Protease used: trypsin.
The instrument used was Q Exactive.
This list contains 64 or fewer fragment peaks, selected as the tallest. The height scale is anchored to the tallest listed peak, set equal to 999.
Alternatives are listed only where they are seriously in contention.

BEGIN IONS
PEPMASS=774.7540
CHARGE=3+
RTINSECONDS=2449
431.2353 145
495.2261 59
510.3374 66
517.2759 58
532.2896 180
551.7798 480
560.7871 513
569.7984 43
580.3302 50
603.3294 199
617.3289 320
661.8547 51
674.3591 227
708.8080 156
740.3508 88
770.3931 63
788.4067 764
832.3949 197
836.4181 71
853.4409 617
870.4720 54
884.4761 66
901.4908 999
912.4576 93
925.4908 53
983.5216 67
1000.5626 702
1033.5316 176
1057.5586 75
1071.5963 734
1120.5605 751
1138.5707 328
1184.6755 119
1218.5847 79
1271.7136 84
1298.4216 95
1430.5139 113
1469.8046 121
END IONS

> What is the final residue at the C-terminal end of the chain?
That is lysine (K).

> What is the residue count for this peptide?
Its length is 22 residues.

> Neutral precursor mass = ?
2321.240 Da, calculated as (m/z − 1.00728) × 3.

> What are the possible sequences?
LPSIVNNDPTSLAVLNAATHFK, probability 99%

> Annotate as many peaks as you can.
431.2353 y3+; 532.2896 y4+; 603.3294 y5+; 674.3591 y6+; 788.4067 y7+; 901.4908 y8+; 1000.5626 y9+; 1071.5963 y10+; 1184.6755 y11+; 1271.7136 y12+; 1469.8046 y14+; 510.3374 b5+; 853.4409 b8+; 1138.5707 b11+; 770.3931 y7-H2O+; 884.4761 y8-NH3+; 983.5216 y9-NH3+; 836.4181 b8-NH3+; 1033.5316 b10-H2O+; 1120.5605 b11-H2O+

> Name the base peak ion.
m/z 901.4908 is assigned as y8+, that is, the last 8 residues (LNAATHFK), charge 1+.

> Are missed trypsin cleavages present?
Zero missed sites.

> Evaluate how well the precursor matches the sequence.
Against the calculated m/z of 774.7533, the error is +1.0 ppm.

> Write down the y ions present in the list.
y3, y4, y5, y6, y7, y8, y9, y10, y11, y12 and y14.